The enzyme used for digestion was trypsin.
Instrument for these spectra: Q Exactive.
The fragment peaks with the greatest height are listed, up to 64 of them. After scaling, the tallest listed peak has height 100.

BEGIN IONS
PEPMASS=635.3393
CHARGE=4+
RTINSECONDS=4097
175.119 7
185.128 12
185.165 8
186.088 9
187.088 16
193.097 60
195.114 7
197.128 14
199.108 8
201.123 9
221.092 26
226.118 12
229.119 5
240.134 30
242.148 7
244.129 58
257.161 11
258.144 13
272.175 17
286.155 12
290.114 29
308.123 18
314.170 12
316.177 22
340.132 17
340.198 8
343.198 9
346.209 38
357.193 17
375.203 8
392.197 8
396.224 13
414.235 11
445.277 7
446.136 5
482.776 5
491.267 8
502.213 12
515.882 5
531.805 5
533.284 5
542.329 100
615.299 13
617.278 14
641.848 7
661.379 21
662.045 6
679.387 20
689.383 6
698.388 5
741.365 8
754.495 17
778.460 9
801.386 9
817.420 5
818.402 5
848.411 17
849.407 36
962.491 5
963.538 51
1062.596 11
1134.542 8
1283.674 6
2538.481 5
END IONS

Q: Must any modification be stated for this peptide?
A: No, none.

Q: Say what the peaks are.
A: y(3) at 346.21; y(4) at 445.28; y(5) at 542.33; y(6) at 679.39; y(6)(2+) at 340.20; y(7) at 778.46; y(9) at 963.54; y(10) at 1062.60; y(10)(2+) at 531.81; y(12)(2+) at 641.85; y(13)(2+) at 698.39; b(3) at 244.13; b(4) at 343.20; y(2)-18 at 257.16; y(2)-17 at 258.14; b(3)-18 at 226.12; int. AAV at 242.15; int. AVW at 357.19; int. PVAQ at 396.22; int. DEKE at 502.21

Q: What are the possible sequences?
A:
- TAAVWLDEKEIGYVGQVHPVAQK (99%)

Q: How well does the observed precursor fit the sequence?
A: +0.1 ppm, based on a calculated m/z of 635.3392.

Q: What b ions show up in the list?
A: b3 and b4.